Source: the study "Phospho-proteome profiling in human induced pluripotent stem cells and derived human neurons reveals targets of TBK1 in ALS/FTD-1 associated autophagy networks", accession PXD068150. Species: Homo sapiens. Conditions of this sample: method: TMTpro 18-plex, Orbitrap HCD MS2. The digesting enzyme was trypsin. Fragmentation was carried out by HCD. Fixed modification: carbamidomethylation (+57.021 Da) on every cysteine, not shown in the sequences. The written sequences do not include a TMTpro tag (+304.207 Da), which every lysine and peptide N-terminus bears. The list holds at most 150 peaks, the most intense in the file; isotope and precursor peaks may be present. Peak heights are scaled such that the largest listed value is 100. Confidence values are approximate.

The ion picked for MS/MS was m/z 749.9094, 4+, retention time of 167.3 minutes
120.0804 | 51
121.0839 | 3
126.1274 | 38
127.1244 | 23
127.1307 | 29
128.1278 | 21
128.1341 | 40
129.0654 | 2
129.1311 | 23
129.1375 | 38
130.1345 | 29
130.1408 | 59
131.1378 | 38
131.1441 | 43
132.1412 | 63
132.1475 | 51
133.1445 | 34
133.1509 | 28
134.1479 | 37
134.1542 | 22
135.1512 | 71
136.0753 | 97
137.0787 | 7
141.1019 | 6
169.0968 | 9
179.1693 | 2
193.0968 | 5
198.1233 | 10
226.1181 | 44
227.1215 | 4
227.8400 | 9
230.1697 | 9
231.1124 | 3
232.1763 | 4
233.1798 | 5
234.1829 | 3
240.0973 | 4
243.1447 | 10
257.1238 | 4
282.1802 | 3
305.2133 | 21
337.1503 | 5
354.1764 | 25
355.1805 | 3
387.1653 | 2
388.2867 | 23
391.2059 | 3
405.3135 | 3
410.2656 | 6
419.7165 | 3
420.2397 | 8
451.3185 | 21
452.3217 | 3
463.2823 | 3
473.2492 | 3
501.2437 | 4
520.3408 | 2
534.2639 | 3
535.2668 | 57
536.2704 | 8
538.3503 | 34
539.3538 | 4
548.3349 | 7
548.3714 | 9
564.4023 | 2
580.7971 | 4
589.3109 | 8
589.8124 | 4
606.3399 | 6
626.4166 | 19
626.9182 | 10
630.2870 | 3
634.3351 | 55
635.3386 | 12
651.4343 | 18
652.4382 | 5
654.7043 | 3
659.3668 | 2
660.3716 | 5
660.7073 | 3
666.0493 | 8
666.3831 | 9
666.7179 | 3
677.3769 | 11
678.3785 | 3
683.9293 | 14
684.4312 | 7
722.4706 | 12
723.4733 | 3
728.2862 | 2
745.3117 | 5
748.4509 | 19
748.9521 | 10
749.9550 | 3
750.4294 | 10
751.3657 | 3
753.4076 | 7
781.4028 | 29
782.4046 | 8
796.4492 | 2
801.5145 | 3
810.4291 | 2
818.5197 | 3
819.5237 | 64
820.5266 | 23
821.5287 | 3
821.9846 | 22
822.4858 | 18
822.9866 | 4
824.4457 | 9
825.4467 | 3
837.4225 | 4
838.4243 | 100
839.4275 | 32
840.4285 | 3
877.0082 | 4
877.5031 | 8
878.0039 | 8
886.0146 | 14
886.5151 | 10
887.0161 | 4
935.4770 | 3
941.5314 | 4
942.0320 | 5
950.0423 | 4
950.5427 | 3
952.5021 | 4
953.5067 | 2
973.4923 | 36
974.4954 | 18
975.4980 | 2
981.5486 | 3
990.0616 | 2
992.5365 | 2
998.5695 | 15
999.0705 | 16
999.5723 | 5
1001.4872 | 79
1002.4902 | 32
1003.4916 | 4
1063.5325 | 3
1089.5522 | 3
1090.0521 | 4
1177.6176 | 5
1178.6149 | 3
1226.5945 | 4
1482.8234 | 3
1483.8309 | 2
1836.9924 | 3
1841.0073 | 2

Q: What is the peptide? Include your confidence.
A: DDVFGYPQQFEDKPALSK (prob. 99%)

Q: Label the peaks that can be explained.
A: 120.0804 [immonium F], 121.0839 [immonium F isotope], 126.1274 [tag reporter], 127.1244 [tag reporter], 127.1307 [tag reporter], 128.1278 [tag reporter], 128.1341 [tag reporter], 129.1311 [tag reporter], 129.1375 [tag reporter], 130.1345 [tag reporter], 130.1408 [tag reporter], 131.1378 [tag reporter], 131.1441 [tag reporter], 132.1412 [tag reporter], 132.1475 [tag reporter], 133.1445 [tag reporter], 133.1509 [tag reporter], 134.1479 [tag reporter], 134.1542 [tag reporter], 135.1512 [tag reporter], 136.0753 [immonium Y], 137.0787 [immonium Y isotope], 141.1019 [int(PA-CO)], 169.0968 [int(PA)], 198.1233 [int(PQ-CO)], 226.1181 [int(PQ)], 227.1215 [int(PQ) isotope], 257.1238 [int(QQ)], 282.1802 [int(PAL)], 305.2133 [cleaved tag], 354.1764 [int(PQQ)], 355.1805 [int(PQQ) isotope], 410.2656 [y(5) 2+], 420.2397 [b(1)], 451.3185 [y(1)], 452.3217 [y(1) isotope], 501.2437 [int(PQQF)], 520.3408 [y(2)-H2O], 535.2668 [b(2)], 536.2704 [b(2) isotope], 538.3503 [y(2)], 539.3538 [y(2) isotope], 548.3349 [int(DK)], 606.3399 [a(3)], 626.4166 [y(6) 2+], 626.9182 [y(6) 2+ isotope], 630.2870 [int(PQQFE)], 634.3351 [b(3)], 635.3386 [b(3) isotope], 651.4343 [y(3)], 652.4382 [y(3) isotope], 659.3668 [int(EDK-H2O)], 666.0493 [y(12) 3+], 666.3831 [y(12) 3+ isotope], 666.7179 [y(12) 3+ 2nd isotope], 677.3769 [int(EDK)], 678.3785 [int(EDK) isotope], 683.9293 [y(7) 2+], 684.4312 [y(7) 2+ isotope], 722.4706 [y(4)], 723.4733 [y(4) isotope], 745.3117 [int(PQQFED)], 753.4076 [a(4)], 781.4028 [b(4)], 782.4046 [b(4) isotope], 801.5145 [y(5)-H2O], 810.4291 [a(5)], 819.5237 [y(5)], 820.5266 [y(5) isotope], 821.5287 [y(5) 2nd isotope], 821.9846 [y(9) 2+], 822.4858 [y(9) 2+ isotope], 822.9866 [y(9) 2+ 2nd isotope], 824.4457 [int(FEDK)], 825.4467 [int(FEDK) isotope], 838.4243 [b(5)], 839.4275 [b(5) isotope], 840.4285 [b(5) 2nd isotope], 877.0082 [y(10)-H2O 2+], 877.5031 [y(10)-NH3 2+], 878.0039 [y(10)-NH3 2+ isotope], 886.0146 [y(10) 2+], 886.5151 [y(10) 2+ isotope], 887.0161 [y(10) 2+ 2nd isotope], 941.5314 [y(11)-NH3 2+], 942.0320 [y(11)-NH3 2+ isotope], 950.0423 [y(11) 2+], 950.5427 [y(11) 2+ isotope], 973.4923 [a(6)], 974.4954 [a(6) isotope], 975.4980 [a(6) 2nd isotope], 990.0616 [y(12)-NH3 2+], 998.5695 [y(12) 2+], 999.0705 [y(12) 2+ isotope], 999.5723 [y(12) 2+ 2nd isotope], 1001.4872 [b(6)], 1002.4902 [b(6) isotope], 1003.4916 [b(6) 2nd isotope], 1089.5522 [b(13) 2+], 1090.0521 [b(13) 2+ isotope], 1226.5945 [b(8)]

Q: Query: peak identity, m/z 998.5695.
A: mz=998.5695; ion=y(12) 2+; description=the last 12 residues (PQQFEDKPALSK), charge 2+

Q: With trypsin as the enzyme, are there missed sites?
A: None.